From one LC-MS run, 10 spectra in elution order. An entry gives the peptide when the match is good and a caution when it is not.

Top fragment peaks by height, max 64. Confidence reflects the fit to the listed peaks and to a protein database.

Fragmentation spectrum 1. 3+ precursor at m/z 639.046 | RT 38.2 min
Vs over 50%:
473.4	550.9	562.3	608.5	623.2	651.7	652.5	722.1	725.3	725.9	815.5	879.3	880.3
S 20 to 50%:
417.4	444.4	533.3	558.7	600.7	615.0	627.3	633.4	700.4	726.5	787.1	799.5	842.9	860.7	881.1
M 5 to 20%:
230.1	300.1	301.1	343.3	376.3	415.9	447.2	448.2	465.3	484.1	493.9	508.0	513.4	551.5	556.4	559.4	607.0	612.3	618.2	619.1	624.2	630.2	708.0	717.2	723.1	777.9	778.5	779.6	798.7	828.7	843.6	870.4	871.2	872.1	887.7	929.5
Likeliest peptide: [TMT6plex]-IQNN[Deamidated]DNVGK[TMT6plex]PK[TMT6plex]
Probability: 80%
Other candidates: [TMT6plex]-IQN[Deamidated]NDNVGK[TMT6plex]PK[TMT6plex] 15%
Precursor neutral mass: 1914.116 Da
Peaks accounted for, assuming the first: 343.3 -> b1, 376.3 -> y1, 465.3 -> b6++, 473.4 -> y2, 493.9 -> y5++, 550.9 -> y6++, 608.5 -> y7++, 633.4 -> precursor-H2O+++, 700.4 -> b4, 722.1 -> b9++, 787.1 -> y10++, 815.5 -> b5, 887.7 -> y4, 929.5 -> b6

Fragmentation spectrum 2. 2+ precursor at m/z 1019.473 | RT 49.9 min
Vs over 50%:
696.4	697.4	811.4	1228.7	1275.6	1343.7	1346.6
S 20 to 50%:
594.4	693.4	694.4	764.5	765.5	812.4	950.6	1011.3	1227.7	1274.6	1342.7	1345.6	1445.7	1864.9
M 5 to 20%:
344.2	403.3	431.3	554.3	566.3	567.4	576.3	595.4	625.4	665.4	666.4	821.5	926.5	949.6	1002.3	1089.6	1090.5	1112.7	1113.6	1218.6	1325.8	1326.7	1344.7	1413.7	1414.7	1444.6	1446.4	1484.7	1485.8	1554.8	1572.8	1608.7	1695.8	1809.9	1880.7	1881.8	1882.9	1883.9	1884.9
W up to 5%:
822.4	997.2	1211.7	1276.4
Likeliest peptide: [TMT6plex]-NSYVAGQYDDAASYQ[Deamidated]R
Probability: 85%
Other candidates: something unlisted 15%
Formula: C85[13C]4H129N22[15N]O32
Monoisotopic mass: 2036.9279 Da
Share of listed intensity explained: 55%
Precursor neutral mass: 2036.931 Da
Peaks accounted for: 344.2 -> b1, 403.3 -> a2, 431.3 -> b2, 554.3 -> y4, 566.3 -> a3, 576.3 -> b3-H2O, 594.4 -> b3, 595.4 -> b3 M+1, 625.4 -> y5, 665.4 -> a4, 693.4 -> b4, 694.4 -> b4 M+1, 696.4 -> y6, 697.4 -> y6 M+1, 764.5 -> b5, 811.4 -> y7, 812.4 -> y7 M+1, 821.5 -> b6, 822.4 -> b6 M+1, 926.5 -> y8, 949.6 -> b7, 1011.3 -> precursor-NH3++, 1089.6 -> y9, 1112.7 -> b8, 1227.7 -> b9, 1274.6 -> y11, 1325.8 -> b10-NH3, 1342.7 -> b10, 1345.6 -> y12, 1413.7 -> b11, 1444.6 -> y13, 1484.7 -> b12, 1554.8 -> b13-NH3

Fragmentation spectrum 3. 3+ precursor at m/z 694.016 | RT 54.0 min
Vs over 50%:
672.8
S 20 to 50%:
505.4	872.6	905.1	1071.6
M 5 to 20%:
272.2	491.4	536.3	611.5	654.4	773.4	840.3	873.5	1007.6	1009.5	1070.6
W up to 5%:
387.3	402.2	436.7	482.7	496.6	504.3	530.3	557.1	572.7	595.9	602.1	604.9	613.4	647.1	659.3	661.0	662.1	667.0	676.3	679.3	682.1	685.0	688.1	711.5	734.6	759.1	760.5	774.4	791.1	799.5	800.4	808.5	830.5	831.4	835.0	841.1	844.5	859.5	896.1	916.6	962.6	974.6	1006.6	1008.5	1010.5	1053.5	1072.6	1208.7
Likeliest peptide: [TMT6plex]-GDQENVHPDVM[Oxidation]LVQ[Deamidated]PR
Probability: 95%
Formula: C85[13C]4H143N24[15N]O30S
Monoisotopic mass: 2079.0258 Da
Share of listed intensity explained: 50%
Precursor neutral mass: 2079.026 Da
Peaks accounted for: 272.2 -> y2, 402.2 -> b2, 505.4 -> b7++, 536.3 -> y9++, 595.9 -> y10-H2O++, 604.9 -> y10++, 611.5 -> b9++, 654.4 -> y11++, 659.3 -> b4, 661.0 -> b10++, 773.4 -> b5, 774.4 -> b5 M+1, 791.1 -> b12++, 859.5 -> y7, 872.6 -> b6, 873.5 -> b6 M+1, 905.1 -> b14++, 1009.5 -> b7, 1010.5 -> b7 M+1, 1071.6 -> y9, 1072.6 -> y9 M+1, 1208.7 -> y10

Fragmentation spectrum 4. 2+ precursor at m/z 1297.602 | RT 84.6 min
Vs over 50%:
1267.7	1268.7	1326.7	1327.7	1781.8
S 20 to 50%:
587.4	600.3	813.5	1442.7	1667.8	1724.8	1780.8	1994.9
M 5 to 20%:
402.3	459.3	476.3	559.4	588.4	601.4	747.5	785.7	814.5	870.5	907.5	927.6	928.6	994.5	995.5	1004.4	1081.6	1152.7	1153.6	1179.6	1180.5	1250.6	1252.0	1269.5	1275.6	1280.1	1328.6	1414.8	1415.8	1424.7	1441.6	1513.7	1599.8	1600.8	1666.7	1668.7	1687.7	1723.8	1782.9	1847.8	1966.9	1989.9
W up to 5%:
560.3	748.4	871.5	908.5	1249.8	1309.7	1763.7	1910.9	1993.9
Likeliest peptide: [TMT6plex]-TAGQPEGGPGADFGQSC[Carbamidomethyl]FPAEAGR isolated at M+1
Probability: 90%
Other candidates: [TMT6plex]-TAGQPEGGPGADFGQ[Deamidated]SC[Carbamidomethyl]FPAEAGR 5%
Formula: C107[13C]4H166N31[15N]O38S
Monoisotopic mass: 2592.1866 Da
Share of listed intensity explained: 61%
Precursor neutral mass: 2593.189 Da (M+1 peak)
Peaks accounted for, assuming the first: 402.3 -> b2, 459.3 -> b3, 559.4 -> a4, 587.4 -> b4, 588.4 -> b4 M+1, 600.3 -> y6, 601.4 -> y6 M+1, 747.5 -> y7, 813.5 -> b6, 814.5 -> b6 M+1, 870.5 -> b7, 871.5 -> b7 M+1, 907.5 -> y8, 927.6 -> b8, 928.6 -> b8 M+1, 994.5 -> y9, 1004.4 -> y20++, 1081.6 -> b10, 1152.7 -> b11, 1153.6 -> b11 M+1, 1179.6 -> y11, 1180.5 -> y11 M+1, 1249.8 -> b12-H2O, 1250.6 -> b12-NH3, 1267.7 -> b12, 1268.7 -> b12 M+1, 1309.7 -> y12-NH3, 1326.7 -> y12, 1414.8 -> b13, 1424.7 -> y13-NH3, 1441.6 -> y13, 1599.8 -> b15, 1666.7 -> y16, 1723.8 -> y17, 1763.7 -> y18-NH3, 1780.8 -> y18, 1989.9 -> y20-NH3, 1993.9 -> b18

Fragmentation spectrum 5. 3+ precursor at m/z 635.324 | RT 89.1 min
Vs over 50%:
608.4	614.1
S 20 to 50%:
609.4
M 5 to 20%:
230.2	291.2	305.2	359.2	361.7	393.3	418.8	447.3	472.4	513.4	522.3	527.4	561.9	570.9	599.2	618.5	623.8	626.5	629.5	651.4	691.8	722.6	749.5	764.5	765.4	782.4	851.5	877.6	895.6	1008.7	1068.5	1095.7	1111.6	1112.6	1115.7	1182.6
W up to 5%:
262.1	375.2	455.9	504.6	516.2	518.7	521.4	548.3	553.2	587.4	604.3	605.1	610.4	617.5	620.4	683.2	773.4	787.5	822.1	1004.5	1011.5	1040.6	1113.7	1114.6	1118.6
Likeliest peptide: [TMT6plex]-EIHLNGC[Carbamidomethyl]SLEM[Oxidation]LSR
Probability: 99%
Formula: C76[13C]4H135N22[15N]O26S2
Monoisotopic mass: 1902.9495 Da
Share of listed intensity explained: 35%
Precursor neutral mass: 1902.950 Da
Peaks accounted for: 262.1 -> y2, 305.2 -> b3++, 359.2 -> b1, 361.7 -> b4++, 375.2 -> y3, 418.8 -> b5++, 447.3 -> b6++, 472.4 -> b2, 522.3 -> y4, 527.4 -> b7++, 561.9 -> b8-H2O++, 570.9 -> b8++, 618.5 -> b9-H2O++, 629.5 -> precursor-H2O+++, 651.4 -> y5, 691.8 -> b10++, 722.6 -> b4, 764.5 -> y6, 773.4 -> y13++, 822.1 -> b12++, 851.5 -> y7, 1011.5 -> y8, 1068.5 -> y9, 1182.6 -> y10

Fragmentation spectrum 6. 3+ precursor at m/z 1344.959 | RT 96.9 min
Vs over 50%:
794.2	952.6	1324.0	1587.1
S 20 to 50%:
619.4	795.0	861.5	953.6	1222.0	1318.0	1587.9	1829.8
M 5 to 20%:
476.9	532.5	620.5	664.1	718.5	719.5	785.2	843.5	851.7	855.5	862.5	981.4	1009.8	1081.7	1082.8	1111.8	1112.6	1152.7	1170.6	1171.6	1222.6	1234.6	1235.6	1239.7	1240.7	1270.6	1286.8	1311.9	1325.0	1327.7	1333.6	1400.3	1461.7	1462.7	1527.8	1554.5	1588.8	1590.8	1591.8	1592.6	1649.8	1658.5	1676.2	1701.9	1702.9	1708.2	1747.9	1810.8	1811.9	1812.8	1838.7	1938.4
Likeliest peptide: [TMT6plex]-QGSGSSQPM[Oxidation]EVQEGYGFGSGDDPYSSAEPHVSGVK[TMT6plex] isolated at M+1
Probability: 45%
Other candidates: something unlisted 55%
Precursor neutral mass: 4031.855 Da (M+1 peak)
Peaks accounted for: 476.9 -> y7++, 532.5 -> y3, 619.4 -> y4, 620.5 -> y4 M+1, 664.1 -> y11++, 718.5 -> y5, 719.5 -> y5 M+1, 794.2 -> y13++, 843.5 -> b7-H2O, 851.7 -> y14++, 855.5 -> y6, 861.5 -> b7, 862.5 -> b7 M+1, 952.6 -> y7, 953.6 -> y7 M+1, 1009.8 -> y18++, 1081.7 -> y8, 1082.8 -> y8 M+1, 1111.8 -> y20++, 1152.7 -> y9, 1222.0 -> y22++, 1234.6 -> b10, 1235.6 -> b10 M+1, 1239.7 -> y10, 1333.6 -> b11, 1461.7 -> b12, 1462.7 -> b12 M+1, 1587.1 -> y13, 1587.9 -> y13 M+1, 1590.8 -> b13, 1591.8 -> b13 M+1, 1701.9 -> y14, 1702.9 -> y14 M+1, 1810.8 -> b15, 1811.9 -> b15 M+1

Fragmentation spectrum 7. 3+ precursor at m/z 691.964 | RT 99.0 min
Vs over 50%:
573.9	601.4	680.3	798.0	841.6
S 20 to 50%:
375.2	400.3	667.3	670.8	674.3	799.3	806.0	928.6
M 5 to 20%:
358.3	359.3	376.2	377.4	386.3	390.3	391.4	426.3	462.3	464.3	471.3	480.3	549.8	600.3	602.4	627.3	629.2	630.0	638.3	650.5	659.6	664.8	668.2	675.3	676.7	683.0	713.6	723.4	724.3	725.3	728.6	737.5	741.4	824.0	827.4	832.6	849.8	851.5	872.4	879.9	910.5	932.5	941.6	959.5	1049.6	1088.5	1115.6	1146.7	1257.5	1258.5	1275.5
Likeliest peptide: [TMT6plex]-C[Carbamidomethyl]PNPTC[Carbamidomethyl]ENMNFSW[Dioxidation]R
Probability: 85%
Other candidates: something unlisted 15%
Formula: C83[13C]4H129N24[15N]O28S3
Monoisotopic mass: 2072.8706 Da
Share of listed intensity explained: 44%
Precursor neutral mass: 2072.870 Da
Peaks accounted for: 375.2 -> y2-H2O, 376.2 -> y2-H2O M+1, 390.3 -> b1, 400.3 -> b5++, 462.3 -> y3-H2O, 480.3 -> y3, 601.4 -> b3, 602.4 -> b3 M+1, 627.3 -> y4, 638.3 -> y9++, 667.3 -> b9++, 723.4 -> y5-H2O, 724.3 -> b10++ or y5-NH3, 737.5 -> y11++, 741.4 -> y5, 798.0 -> b11++, 799.3 -> b5, 841.6 -> b12++, 872.4 -> y6, 959.5 -> b6, 1088.5 -> b7, 1115.6 -> y8, 1257.5 -> y9-H2O, 1275.5 -> y9

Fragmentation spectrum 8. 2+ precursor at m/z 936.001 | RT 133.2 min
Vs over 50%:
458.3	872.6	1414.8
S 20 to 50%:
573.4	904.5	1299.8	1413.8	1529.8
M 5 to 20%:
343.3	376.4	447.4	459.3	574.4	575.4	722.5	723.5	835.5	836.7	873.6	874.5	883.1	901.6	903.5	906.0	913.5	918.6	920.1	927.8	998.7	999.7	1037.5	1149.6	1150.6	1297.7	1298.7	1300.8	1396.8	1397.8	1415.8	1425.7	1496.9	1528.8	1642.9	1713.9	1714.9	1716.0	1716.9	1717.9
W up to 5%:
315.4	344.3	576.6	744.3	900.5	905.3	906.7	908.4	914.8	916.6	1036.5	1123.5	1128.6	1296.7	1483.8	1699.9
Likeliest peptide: [TMT6plex]-LN[Deamidated]DGNEYLFQAK[TMT6plex]
Probability: 99%
Formula: C79[13C]8H133N17[15N]2O26
Monoisotopic mass: 1869.9878 Da
Share of listed intensity explained: 29%
Precursor neutral mass: 1869.987 Da
Peaks accounted for: 315.4 -> a1, 343.3 -> b1, 376.4 -> y1, 447.4 -> y2, 458.3 -> b2, 459.3 -> b2 M+1, 573.4 -> b3, 574.4 -> b3 M+1, 575.4 -> y3, 722.5 -> y4, 744.3 -> b5, 835.5 -> y5, 998.7 -> y6, 1036.5 -> b7, 1149.6 -> b8, 1296.7 -> b9, 1298.7 -> y9, 1413.8 -> y10, 1528.8 -> y11

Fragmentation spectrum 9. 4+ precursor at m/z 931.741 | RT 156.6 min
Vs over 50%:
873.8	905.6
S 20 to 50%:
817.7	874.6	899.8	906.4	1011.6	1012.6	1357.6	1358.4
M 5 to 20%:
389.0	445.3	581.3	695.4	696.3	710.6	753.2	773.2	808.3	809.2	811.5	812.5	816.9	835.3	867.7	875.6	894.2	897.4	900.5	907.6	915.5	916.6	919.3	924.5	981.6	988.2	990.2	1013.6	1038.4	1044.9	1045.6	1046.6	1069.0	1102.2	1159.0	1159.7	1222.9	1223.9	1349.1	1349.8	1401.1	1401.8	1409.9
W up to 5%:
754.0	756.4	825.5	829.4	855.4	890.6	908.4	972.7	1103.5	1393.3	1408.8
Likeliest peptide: [TMT6plex]-PGPTQTLSPNGENNNDIIQDNN[Deamidated]GTIIPFRK[TMT6plex]
Probability: 75%
Other candidates: [TMT6plex]-PGPTQTLSPNGENNNDIIQDN[Deamidated]NGTIIPFRK[TMT6plex] 15%
Precursor neutral mass: 3722.935 Da
Peaks accounted for, assuming the first: 445.3 -> y5++, 695.4 -> y10++, 710.6 -> b5, 753.2 -> y11++, 811.5 -> b6, 812.5 -> b6 M+1, 816.9 -> y12++, 873.8 -> y13++, 905.6 -> y22+++, 924.5 -> b7, 990.2 -> b17++, 1011.6 -> b8, 1012.6 -> b8 M+1, 1044.9 -> y16++, 1103.5 -> y7, 1159.0 -> y18++ or b20-H2O++, 1357.6 -> y22++, 1401.1 -> y23++, 1408.8 -> b12

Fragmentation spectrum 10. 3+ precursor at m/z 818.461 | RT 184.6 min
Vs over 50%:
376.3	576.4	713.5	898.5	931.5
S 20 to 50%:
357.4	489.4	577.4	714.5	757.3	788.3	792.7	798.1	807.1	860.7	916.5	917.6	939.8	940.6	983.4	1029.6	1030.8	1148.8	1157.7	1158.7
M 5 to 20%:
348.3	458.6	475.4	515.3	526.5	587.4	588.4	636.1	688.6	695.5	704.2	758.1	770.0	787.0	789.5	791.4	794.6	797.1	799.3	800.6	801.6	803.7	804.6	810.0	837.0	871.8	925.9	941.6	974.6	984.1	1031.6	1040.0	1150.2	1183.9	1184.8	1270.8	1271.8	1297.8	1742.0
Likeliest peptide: [TMT6plex]-DLETQ[Deamidated]VIQLNEQVHSLK[TMT6plex]
Probability: 90%
Formula: C102[13C]8H183N25[15N]2O35
Monoisotopic mass: 2452.3579 Da
Share of listed intensity explained: 56%
Precursor neutral mass: 2452.361 Da
Peaks accounted for: 357.4 -> y4++, 376.3 -> y1, 489.4 -> y2, 576.4 -> y3, 577.4 -> y3 M+1, 587.4 -> b3, 636.1 -> b9++, 688.6 -> b4, 695.5 -> y4-H2O, 713.5 -> y4, 714.5 -> y4 M+1, 757.3 -> b11++, 794.6 -> y5-H2O, 810.0 -> y12-H2O++, 898.5 -> b6-H2O, 916.5 -> b6, 917.6 -> b6 M+1, 939.8 -> b14++, 940.6 -> y6, 941.6 -> y6 M+1, 983.4 -> b15++, 1029.6 -> b7, 1030.8 -> b16-H2O++, 1040.0 -> b16++, 1157.7 -> b8, 1158.7 -> b8 M+1, 1270.8 -> b9

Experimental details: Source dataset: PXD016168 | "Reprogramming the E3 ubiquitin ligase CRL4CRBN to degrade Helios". The sample comes from Homo sapiens. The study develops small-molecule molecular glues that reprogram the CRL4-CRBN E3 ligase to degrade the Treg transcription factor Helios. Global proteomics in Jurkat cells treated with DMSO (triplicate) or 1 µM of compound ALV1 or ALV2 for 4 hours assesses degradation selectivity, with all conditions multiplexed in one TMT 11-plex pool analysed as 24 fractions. Sample details: run type: fraction series; strain: Jurkat; material: cells; health: T-cell acute lymphoblastic leukemia cell line; time: 4 hours; tmt channels: vehicle (DMSO) x3, ALV1 1 µM, ALV2 1 µM; fraction: 24. Digestion: trypsin. The peptide ions were fragmented by CID; the mass spectrometer was Orbitrap Fusion Lumos. Low-resolution MS/MS; allow 0.5 m/z on fragment masses.